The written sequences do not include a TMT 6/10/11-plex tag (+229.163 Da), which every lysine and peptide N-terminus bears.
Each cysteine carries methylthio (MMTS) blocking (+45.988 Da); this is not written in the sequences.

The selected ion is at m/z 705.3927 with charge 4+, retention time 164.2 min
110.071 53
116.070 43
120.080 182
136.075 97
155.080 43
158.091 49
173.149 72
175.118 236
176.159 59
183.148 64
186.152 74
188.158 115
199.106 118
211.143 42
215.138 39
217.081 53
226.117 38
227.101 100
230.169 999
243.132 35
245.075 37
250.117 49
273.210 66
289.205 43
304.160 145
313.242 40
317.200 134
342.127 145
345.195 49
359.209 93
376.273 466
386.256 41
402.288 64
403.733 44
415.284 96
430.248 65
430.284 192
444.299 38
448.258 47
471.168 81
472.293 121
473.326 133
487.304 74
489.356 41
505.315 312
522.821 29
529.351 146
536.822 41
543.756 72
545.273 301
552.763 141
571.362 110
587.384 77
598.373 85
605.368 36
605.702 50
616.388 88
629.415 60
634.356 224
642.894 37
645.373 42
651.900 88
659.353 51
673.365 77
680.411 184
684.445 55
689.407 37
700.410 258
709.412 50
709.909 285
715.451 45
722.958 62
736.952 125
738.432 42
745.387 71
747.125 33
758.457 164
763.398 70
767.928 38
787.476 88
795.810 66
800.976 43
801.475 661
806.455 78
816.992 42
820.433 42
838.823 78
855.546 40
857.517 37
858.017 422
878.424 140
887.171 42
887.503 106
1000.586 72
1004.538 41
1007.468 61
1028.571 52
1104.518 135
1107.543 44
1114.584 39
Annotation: 230.17 [intact tag], 289.21 [a1+], 317.20 [b1+], 342.13 [internal PED], 376.27 [y1+], 402.29 [a2+], 430.28 [b2+], 471.17 [internal PEDE], 487.30 [y2-H2O+], 505.32 [y2+], 529.35 [b3+], 543.76 [y7-H2O++], 552.76 [y7++], 587.38 [b7++], 598.37 [b4-H2O+], 616.39 [b4+], 634.36 [y3+], 642.89 [b8-H2O++], 645.37 [internal TKEG], 651.90 [b8++], 680.41 [b9++], 715.45 [b5+], 736.95 [b10++], 745.39 [y4-H2O+], 763.40 [y4+], 801.48 [b11++], 858.02 [b12++], 878.42 [y5+], 1007.47 [y6+], 1028.57 [b15++], 1104.52 [y7+]
Proposed peptide: SLVSVTKEGLELPEDEEEK (prob. 99%)
Molecular formula: C115[13C]12H211N24[15N]3O43 | Theoretical neutral mass: 2817.5468 Da | Intensity explained: 51% | Bonds covered: 17 of 18 | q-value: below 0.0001 | Precursor neutral mass: 2817.542 Da

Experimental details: Organisms in this study: Mus musculus and Rattus norvegicus. The digesting enzyme was trypsin. Data were collected on Q Exactive HF.